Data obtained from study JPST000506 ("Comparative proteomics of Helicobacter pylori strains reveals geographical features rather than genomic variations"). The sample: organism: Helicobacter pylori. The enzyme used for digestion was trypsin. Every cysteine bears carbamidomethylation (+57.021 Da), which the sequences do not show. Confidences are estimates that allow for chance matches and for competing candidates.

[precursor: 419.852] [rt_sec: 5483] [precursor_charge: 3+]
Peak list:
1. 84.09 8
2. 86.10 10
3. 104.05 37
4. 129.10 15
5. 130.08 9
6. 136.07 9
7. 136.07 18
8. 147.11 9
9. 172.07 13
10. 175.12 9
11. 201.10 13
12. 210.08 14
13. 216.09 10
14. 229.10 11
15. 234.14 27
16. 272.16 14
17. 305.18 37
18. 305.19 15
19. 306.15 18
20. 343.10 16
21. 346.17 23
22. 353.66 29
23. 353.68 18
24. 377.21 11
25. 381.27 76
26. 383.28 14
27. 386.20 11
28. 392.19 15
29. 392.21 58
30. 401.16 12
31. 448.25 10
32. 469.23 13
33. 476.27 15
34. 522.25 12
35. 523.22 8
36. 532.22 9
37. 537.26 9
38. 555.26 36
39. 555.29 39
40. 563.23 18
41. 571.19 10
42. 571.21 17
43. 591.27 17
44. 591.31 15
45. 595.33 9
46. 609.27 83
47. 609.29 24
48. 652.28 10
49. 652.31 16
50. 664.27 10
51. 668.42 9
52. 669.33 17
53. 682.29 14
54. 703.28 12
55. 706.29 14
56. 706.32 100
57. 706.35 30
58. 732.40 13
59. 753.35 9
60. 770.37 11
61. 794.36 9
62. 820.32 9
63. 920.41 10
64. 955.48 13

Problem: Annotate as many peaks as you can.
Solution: 147.11: y1 +K, 305.18: y3 +AS, 392.21: y4 +S, 669.33: y6 +NY, 770.37: y7 +T, 703.28: b7, 129.10: y1-H2O, 537.26: y5-H2O, 753.35: y7-NH3, 469.23: y9-H2O^2, 104.05: Imm-M, 136.07: Imm-Y

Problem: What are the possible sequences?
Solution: GNMGQTNYSASK
Estimated confidence: 0.99
Other candidates: none found

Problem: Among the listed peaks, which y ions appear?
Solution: y1, y3, y4, y6 and y7.

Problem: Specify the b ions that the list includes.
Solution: b7.

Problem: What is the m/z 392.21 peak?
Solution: At m/z 392.21: y4, corresponding to the last 4 residues (SASK), charge 1+.

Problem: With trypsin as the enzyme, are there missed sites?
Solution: Missed cleavages: none.